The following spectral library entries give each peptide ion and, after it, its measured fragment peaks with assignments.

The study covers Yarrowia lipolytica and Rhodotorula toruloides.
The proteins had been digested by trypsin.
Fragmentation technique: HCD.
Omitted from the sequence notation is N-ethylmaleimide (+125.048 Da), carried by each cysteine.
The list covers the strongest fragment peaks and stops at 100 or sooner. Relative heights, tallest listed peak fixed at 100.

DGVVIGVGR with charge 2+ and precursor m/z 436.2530
120.080 2
129.101 2
145.060 2 a2
171.148 5 int VV-CO
173.055 6 b2
175.118 4 y1
185.164 6 int VI-CO
199.143 4 int VV
213.159 2 int VI
215.113 3 y2-NH3
226.118 5
227.102 9
232.139 6 y2
244.128 22 a3
251.160 1 y5 2+
256.165 1 int GVV
272.123 46 b3
300.694 1 y6 2+
325.187 3
326.169 1
331.208 5 y3
340.186 1
343.197 14 a4
353.184 4 b4-H2O
371.193 23 b4
385.207 1
388.230 76 y4
439.254 2
456.282 4 a5
484.280 4 b5
501.314 100 y5
600.383 88 y6
610.304 1
699.453 4 y7
756.470 2 y8
Estimated confidence: 0.99

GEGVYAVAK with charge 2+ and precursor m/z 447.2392
110.070 16
120.080 10
124.039 8
129.101 37 y1-H2O
130.085 10 y1-NH3
135.805 4
136.075 17 immonium Y
138.881 4
141.065 44
145.096 15
147.112 25 y1
155.080 18
157.097 7
159.075 57 a2
173.091 20
175.118 8
178.325 9
183.075 13
187.070 40 b2
199.106 8
201.085 5
205.689 5
218.149 15 y2
226.118 6
227.101 16
235.108 7
244.092 16 b3
251.149 5
253.438 5
254.113 8
260.642 8
275.147 5
294.180 33
294.649 5
297.154 8
306.158 6
315.166 10
317.217 14 y3
320.160 10 int GVY
327.167 6
334.175 7 int VYA
337.679 5
355.161 16
367.009 13
369.003 35
386.938 7
387.016 12
388.254 22 y4
391.196 27 int GVYA
402.196 17
428.714 5
429.214 10
437.726 17
438.235 11 prec-H2O 2+
490.266 10
502.258 7
520.275 81
551.317 63 y5
584.294 7
621.323 8
658.313 5 b7-H2O
692.356 12
694.330 9
704.810 5
707.406 100 y7
Estimated confidence: 0.99

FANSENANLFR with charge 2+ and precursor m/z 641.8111
120.072 9
120.081 100 immonium F
129.103 7
167.226 4
169.059 5
174.088 6 int NS-CO
175.119 23 y1
178.318 12
186.087 6 int AN
187.142 7
191.118 51 a2
202.082 9 int NS
213.161 7
219.113 36 b2
221.130 6
244.131 6
284.198 18
322.188 20 y2
331.121 6
333.156 10 b3
357.214 8
398.287 7
428.252 8
435.272 9 y3
515.259 7
515.742 6
519.219 6
523.758 7 y9-H2O 2+
541.581 5
549.317 24 y4
613.380 13
620.354 28 y5
632.812 6 prec-H2O 2+
633.303 11 prec-NH3 2+
672.294 7
721.276 14
734.398 73 y6
863.440 44 y7
920.370 14
932.471 9 y8-H2O
950.475 72 y8
960.468 8
1047.490 27 y9-NH3
1064.516 90 y9
1067.442 13
1118.525 9 y10-NH3
1135.548 24 y10
Estimated confidence: 0.99

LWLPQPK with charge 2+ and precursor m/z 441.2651
110.071 2
113.106 1
115.086 2
120.080 10
129.101 5 y1-H2O
130.064 5
130.086 2 y1-NH3
132.080 7
136.075 2
141.101 53
143.081 2
147.112 3 y1
154.097 1
159.091 10 immonium W
166.085 3
170.060 2
173.341 1
175.118 4
178.307 2
178.325 6
183.111 2
183.148 2 int LP-CO
187.069 2
187.085 18
196.143 6
198.123 2 int PQ-CO
211.143 2 int LP
224.139 4
226.097 2
226.118 18 int PQ
226.154 5 y2-H2O
244.164 46 y2
255.149 3
259.659 2
261.155 3
271.106 2
272.142 2
272.175 49 a2
296.196 2
299.100 2
300.131 3
300.170 65 b2
304.161 4
321.191 2
337.221 2
339.202 7 int LPQ
340.556 2
342.148 2
354.213 6 y3-H2O
355.196 8 y3-NH3
360.736 2
370.138 3
372.222 4 y3
376.208 3 y6-NH3 2+
409.219 5
413.260 3
419.192 2
420.193 2
431.718 4
434.238 3
469.198 2
469.276 75 y4
507.329 5
514.309 2
524.295 4
533.270 2
534.279 2
542.305 8
564.350 5
582.360 100 y5
595.301 7
620.415 2
627.394 2
655.383 3
657.432 3
666.335 5
681.350 3
714.553 1
726.426 3
768.439 31 y6
Estimated confidence: 0.99